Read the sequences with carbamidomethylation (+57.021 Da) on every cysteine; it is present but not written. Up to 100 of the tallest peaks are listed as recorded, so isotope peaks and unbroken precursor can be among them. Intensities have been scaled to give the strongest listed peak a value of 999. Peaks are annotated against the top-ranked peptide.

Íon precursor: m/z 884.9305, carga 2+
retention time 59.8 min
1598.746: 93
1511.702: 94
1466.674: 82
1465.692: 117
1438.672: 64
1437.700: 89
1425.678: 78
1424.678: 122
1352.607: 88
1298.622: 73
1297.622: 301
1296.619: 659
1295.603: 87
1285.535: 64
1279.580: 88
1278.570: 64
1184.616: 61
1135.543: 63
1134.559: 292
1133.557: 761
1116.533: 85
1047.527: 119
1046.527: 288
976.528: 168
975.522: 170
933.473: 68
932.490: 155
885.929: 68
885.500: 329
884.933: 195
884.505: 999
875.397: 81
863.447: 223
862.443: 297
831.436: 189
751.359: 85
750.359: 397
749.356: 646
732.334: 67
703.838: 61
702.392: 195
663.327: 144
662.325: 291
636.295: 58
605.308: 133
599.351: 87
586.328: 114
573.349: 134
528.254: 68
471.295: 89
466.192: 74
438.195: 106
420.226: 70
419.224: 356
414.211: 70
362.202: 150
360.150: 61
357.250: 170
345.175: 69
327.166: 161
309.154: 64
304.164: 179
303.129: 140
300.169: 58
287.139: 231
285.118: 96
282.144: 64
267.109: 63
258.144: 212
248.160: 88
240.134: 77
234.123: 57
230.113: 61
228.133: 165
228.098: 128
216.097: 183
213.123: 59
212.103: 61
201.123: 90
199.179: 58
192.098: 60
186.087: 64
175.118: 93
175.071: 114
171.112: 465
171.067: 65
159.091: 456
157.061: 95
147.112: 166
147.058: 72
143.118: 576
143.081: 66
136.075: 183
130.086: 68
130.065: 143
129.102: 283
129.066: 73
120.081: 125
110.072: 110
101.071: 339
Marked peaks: 1133.557 [y9], 1296.619 [y10], 143.118 [a2], 171.112 [b2], 159.091 [imm W], 101.071 [imm Q], 1297.622 [y10 M+1], 1134.559 [y9 M+1], 1046.527 [y8], 258.144 [b3], 884.933 [p(2+)], 702.392 [y5], 831.436 [y6], 216.097 [int SQ], 136.075 [imm Y], 304.164 [y2], 327.166 [b4-H2O], 932.490 [y7], 303.129 [int SSQ], 573.349 [y4], 1424.678 [y11], 1047.527 [y8 M+1], 1465.692 [b13], 175.071 [int SS], 285.118 [int SSQ-H2O], 157.061 [int SS-H2O], 1511.702 [y12], 1598.746 [y13], 201.123 [int IS], 1437.700 [a13], 1352.607 [b12], 1279.580 [y10-NH3], 1116.533 [y9-NH3], 1425.678 [y11 M+1], 240.134 [b3-H2O], 466.192 [int SSQY], 1298.622 [y10 M+2], 345.175 [b4], 703.838 [y11-H2O(2+)], 300.169 [int LW], 636.295 [b6]
Plausible peptides:
1. GISSQYSNTEERLWV: 99%
Calculated mass: 1767.8428 Da
Mass error: +2.1 ppm
From protein: Semenogelin-1 (SEMG1, P04279)
Species: Homo sapiens

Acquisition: Organism: Homo sapiens. Ion dissociation was performed by HCD.